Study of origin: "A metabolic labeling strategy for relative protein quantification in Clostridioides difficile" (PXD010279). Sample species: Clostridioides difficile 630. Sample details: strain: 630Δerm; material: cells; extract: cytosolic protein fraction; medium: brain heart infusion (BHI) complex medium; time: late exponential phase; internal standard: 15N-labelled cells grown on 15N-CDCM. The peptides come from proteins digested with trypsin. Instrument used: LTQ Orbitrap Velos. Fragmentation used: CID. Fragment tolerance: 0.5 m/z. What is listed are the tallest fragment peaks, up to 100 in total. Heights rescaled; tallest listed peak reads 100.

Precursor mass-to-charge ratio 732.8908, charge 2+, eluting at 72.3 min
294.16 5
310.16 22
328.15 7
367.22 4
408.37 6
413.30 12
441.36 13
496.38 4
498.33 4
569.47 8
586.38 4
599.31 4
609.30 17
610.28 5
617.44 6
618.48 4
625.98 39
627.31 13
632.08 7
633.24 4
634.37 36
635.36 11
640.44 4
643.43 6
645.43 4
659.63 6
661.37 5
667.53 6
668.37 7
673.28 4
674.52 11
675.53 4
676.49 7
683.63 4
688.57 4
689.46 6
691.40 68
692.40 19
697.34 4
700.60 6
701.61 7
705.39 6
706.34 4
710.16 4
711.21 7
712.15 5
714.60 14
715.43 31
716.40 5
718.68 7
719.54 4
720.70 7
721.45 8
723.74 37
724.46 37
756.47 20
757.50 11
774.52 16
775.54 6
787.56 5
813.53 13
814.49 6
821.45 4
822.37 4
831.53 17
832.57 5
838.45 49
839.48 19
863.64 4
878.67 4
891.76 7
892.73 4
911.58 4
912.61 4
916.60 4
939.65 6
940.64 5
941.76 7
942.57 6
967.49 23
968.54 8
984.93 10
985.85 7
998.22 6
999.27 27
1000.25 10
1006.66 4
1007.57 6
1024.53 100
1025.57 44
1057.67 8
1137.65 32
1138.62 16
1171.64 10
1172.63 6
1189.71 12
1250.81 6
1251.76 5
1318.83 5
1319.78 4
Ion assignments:
- 294.16: y2
- 408.37: y3
- 634.37: y5
- 691.40: y6
- 838.45: y7
- 967.49: y8
- 1024.53: y9
- 1137.65: y10
- 569.47: y10^2
- 625.98: y11^2
- 441.36: b4
- 498.33: b5
- 627.31: b6
- 774.52: b7
- 831.53: b8
- 1057.67: b10
- 1171.64: b11
- 1318.83: b12
- 821.45: y7-17
- 1007.57: y9-17
- 310.16: b3-18
- 756.47: b7-18
- 813.53: b8-18
- 413.30: a4
- 723.74: parent-18^2
- 635.36: y5 iso1
- 692.40: y6 iso1
- 757.50: b7-18 iso1
- 775.54: b7 iso1
- 814.49: b8-18 iso1
- 832.57: b8 iso1
- 839.48: y7 iso1
- 968.54: y8 iso1
- 1025.57: y9 iso1
- 1138.62: y10 iso1
- 1172.63: b11 iso1
- 1319.78: b12 iso1
Top candidate: LTIIGEFGPENFK (0.99)
Mods: none | Elemental formula: C69H105N15O20 | Share of listed intensity explained: 61% | Cleavages seen: 10 of 12 | Protein match: Sporulation protein (CD630_27170, Q183F0) | Residues: 324-336 | Protein's organism: Clostridioides difficile